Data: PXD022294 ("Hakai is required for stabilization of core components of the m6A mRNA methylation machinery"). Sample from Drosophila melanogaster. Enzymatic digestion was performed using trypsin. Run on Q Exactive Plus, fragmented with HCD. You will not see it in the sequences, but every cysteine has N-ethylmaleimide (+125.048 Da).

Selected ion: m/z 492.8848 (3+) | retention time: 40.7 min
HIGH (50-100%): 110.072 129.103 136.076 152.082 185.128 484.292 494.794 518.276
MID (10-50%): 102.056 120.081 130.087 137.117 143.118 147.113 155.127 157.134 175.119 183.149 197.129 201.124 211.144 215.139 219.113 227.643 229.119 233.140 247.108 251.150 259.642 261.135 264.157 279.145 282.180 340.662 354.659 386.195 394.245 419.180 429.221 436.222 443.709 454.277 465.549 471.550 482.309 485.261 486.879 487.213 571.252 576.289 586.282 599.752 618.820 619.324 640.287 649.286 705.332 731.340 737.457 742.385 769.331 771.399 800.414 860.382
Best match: [Acetyl]-HVYEHEFNM[Oxidation]GR (prob. 50%); anything else (prob. 50%)
Neutral mass: 1475.633 Da
Labelled peaks:
175.119	y1
640.287	y5
769.331	y6
599.752	y9++
649.286	y10++
279.145	b2
571.252	b4
354.659	b5++
419.180	b6++
429.221	y4-CH4SO
576.289	y5-CH4SO
705.332	y6-CH4SO
261.135	b2-H2O
152.082	a1
251.150	a2
471.550	parent-CH4SO+++
486.879	parent-H2O+++
102.056	Imm-E
110.072	Imm-H
120.081	Imm-F
136.076	Imm-Y
487.213	parent-H2O+++ M+1